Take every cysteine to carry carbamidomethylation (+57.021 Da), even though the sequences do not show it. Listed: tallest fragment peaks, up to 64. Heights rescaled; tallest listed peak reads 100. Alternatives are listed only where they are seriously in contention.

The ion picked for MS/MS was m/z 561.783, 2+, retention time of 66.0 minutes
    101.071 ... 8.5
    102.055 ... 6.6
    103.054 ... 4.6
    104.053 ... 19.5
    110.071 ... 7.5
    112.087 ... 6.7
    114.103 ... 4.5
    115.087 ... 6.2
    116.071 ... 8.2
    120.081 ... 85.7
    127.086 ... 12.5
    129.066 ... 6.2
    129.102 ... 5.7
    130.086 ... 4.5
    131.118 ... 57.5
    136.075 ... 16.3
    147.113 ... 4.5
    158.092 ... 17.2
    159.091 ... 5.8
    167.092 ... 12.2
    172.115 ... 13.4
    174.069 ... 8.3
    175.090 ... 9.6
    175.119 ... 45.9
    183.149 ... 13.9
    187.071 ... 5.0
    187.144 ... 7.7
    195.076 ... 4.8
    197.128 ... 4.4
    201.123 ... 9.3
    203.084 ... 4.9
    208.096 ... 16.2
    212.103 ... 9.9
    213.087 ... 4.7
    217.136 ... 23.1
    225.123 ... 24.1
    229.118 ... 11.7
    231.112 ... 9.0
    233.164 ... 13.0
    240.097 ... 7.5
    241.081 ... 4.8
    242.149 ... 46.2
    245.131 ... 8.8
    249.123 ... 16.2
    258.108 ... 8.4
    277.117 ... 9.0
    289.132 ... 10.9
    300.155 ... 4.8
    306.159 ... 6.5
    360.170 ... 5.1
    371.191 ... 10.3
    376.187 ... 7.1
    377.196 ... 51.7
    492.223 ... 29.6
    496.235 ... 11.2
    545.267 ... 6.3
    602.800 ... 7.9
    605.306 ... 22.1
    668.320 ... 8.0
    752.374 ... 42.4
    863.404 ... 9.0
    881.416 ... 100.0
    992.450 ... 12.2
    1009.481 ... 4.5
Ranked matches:
#1 LQEFIDAMR, probability 0.99
Chemical formula: C49H79N13O15S
Calculated monoisotopic mass: 1121.5539 Da
Explained intensity: 68%
Cleavages seen: 8 of 8
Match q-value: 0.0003
Protein match: Bm6087 (Bm6087, A0A0H5S2U1)
Position in protein: 360-368
Order not fixed by the main ion series: none
Fragment ions:
  175.12 y1
  306.16 y2
  377.20 y3
  492.22 y4
  605.31 y5
  752.37 y6
  881.42 y7
  1009.48 y8
  242.15 b2
  371.19 b3
  158.09 y1-NH3
  289.13 y2-NH3
  360.17 y3-NH3
  863.40 y7-H2O
  992.45 y8-NH3
  496.24 y8-H2O^2+
  225.12 b2-NH3
  175.09 AM-CO internal
  187.07 DA internal
  201.12 ID-CO internal
  203.08 AM internal
  229.12 ID internal
  240.10 QE-H2O internal
  249.12 EF-CO internal
  258.11 QE internal
  277.12 EF internal
  300.16 IDA internal
  376.19 FID internal
  101.07 Imm-Q
  102.06 Imm-E
  104.05 Imm-M
  112.09 Imm-R-NH3
  120.08 Imm-F

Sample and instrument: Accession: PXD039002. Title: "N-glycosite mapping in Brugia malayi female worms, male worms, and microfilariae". The specimen is from Brugia malayi. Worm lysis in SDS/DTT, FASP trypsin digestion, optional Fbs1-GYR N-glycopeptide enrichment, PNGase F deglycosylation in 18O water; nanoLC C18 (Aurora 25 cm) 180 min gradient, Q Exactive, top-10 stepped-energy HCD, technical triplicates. Experimental condition: material: microfilariae; time: microfilariae; treatment: PNGase F deglycosylation in 18O water; extract: total tryptic peptides (no enrichment). Proteins were digested with trypsin. Fragmentation was carried out by HCD, with Q Exactive as the instrument.